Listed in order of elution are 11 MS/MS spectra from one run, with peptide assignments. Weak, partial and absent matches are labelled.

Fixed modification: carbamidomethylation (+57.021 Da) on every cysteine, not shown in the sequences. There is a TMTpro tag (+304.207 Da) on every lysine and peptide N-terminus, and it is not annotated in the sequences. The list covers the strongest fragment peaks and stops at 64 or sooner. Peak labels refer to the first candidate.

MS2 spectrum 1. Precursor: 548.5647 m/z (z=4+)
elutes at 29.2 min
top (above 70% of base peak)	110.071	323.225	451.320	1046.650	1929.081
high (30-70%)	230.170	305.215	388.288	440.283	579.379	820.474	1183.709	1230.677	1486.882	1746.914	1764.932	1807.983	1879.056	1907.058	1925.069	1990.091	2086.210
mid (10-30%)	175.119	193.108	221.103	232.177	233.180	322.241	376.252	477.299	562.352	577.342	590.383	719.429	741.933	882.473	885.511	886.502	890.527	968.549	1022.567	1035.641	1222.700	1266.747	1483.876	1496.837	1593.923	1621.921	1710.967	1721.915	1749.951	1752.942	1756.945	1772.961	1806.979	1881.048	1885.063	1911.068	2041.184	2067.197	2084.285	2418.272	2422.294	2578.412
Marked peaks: nothing assigned
Assignment: unassigned

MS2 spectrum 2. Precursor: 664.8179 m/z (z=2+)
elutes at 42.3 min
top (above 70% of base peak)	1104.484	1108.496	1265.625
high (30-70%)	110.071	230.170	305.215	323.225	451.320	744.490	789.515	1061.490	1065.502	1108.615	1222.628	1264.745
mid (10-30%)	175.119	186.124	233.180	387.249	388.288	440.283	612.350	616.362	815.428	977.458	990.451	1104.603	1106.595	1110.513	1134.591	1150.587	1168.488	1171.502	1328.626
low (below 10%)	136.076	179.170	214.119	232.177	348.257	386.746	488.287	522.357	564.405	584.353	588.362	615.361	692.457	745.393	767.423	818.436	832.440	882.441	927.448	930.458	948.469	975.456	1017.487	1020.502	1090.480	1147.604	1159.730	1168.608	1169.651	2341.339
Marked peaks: nothing assigned
Assignment: unassigned

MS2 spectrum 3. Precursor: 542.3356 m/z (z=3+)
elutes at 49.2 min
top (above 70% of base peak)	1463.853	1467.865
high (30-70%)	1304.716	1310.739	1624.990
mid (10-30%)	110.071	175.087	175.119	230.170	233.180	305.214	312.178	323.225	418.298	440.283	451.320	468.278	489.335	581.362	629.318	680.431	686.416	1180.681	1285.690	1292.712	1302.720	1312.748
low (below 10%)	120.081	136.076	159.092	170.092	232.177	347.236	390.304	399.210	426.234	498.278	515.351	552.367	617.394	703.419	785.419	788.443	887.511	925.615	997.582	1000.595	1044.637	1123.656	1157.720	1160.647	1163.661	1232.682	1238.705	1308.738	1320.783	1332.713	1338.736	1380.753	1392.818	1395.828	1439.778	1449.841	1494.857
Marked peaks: nothing assigned
Assignment: no confident match

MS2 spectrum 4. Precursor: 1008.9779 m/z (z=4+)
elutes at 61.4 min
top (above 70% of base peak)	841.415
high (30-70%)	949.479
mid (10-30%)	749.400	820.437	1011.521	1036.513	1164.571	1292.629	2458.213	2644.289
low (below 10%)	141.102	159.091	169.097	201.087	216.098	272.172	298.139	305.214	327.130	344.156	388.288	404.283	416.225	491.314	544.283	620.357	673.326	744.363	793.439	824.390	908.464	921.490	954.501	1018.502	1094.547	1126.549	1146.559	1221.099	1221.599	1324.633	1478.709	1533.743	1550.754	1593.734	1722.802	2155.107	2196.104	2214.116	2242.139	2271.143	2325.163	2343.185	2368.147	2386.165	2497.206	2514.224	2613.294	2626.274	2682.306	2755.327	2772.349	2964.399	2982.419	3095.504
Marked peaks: nothing assigned
Assignment: no confident match

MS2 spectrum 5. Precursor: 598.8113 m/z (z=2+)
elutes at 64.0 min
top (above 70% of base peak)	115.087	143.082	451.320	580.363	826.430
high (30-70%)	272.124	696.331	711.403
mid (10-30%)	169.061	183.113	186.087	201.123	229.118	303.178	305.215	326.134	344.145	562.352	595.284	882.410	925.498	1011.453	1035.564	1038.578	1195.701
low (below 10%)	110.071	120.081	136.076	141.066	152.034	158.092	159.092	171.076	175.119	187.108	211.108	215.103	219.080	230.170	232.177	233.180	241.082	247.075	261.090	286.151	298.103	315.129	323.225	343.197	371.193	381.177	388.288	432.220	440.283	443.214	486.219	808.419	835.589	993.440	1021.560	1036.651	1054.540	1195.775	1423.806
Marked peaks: nothing assigned
Assignment: unidentified

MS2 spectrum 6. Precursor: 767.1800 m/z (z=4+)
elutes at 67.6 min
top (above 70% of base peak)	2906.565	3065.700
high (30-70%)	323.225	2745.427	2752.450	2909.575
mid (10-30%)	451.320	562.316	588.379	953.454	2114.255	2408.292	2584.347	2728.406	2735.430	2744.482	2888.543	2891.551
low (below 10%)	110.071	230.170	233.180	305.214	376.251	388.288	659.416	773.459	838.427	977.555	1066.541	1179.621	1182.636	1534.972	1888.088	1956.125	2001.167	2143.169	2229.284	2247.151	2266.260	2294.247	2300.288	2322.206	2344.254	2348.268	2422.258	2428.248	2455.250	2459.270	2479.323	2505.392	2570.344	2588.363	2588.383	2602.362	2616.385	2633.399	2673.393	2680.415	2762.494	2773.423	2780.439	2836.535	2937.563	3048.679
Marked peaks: nothing assigned
Assignment: unknown

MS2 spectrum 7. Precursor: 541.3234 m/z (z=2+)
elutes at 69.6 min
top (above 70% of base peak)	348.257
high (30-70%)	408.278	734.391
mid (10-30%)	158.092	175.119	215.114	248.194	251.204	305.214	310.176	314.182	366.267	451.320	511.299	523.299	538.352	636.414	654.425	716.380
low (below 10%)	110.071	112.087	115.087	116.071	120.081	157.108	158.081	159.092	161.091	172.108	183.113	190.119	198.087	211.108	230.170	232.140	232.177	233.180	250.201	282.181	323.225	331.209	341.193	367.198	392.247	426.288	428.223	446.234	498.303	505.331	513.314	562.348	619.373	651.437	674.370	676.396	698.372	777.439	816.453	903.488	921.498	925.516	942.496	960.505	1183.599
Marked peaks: nothing assigned
Assignment: not identified

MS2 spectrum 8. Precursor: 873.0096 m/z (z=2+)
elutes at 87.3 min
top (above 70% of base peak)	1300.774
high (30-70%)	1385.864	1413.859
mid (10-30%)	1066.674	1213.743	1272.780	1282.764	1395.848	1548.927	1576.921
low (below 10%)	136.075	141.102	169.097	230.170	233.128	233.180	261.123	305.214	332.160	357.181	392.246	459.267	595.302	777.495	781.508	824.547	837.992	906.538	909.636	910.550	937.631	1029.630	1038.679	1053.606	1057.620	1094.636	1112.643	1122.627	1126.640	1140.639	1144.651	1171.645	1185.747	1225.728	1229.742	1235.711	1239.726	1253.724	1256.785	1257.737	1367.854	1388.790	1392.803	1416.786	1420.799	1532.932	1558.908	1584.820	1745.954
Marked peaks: nothing assigned
Assignment: not identified

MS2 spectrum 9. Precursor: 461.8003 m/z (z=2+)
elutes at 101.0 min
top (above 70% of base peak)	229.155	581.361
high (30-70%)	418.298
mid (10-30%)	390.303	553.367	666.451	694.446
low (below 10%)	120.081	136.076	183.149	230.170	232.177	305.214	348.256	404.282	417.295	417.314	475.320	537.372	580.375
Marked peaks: nothing assigned
Assignment: no confident match

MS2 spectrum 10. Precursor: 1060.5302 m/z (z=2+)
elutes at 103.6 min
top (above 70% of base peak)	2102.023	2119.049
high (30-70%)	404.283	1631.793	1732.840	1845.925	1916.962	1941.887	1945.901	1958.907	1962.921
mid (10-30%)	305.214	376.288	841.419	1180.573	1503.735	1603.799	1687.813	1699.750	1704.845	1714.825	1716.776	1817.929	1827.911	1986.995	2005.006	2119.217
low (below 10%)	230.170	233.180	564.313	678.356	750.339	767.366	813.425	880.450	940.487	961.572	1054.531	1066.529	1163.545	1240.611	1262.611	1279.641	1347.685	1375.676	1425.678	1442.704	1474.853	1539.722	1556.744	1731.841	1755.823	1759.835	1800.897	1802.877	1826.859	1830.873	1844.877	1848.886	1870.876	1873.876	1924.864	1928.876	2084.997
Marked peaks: nothing assigned
Assignment: no peptide assigned

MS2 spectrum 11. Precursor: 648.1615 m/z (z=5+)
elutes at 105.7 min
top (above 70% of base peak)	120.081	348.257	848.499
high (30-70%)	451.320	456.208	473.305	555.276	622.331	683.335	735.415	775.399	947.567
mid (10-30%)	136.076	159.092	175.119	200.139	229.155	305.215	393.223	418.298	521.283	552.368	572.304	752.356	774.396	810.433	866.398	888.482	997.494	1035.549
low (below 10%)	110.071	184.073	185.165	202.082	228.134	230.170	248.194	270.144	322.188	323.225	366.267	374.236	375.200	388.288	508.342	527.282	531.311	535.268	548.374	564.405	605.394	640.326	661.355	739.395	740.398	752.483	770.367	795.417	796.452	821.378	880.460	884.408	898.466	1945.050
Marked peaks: nothing assigned
Assignment: unknown

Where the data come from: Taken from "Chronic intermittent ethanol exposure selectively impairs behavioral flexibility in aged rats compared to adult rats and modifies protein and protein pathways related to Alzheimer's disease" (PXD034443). The analysed material came from Rattus norvegicus. Recorded for this sample: material: hippocampus; time: aged (70 weeks old at start); tmt mix: ethanol gavage and water gavage rats; fraction: 5. The peptides come from proteins digested with trypsin. Mass spectrometer: Q Exactive HF.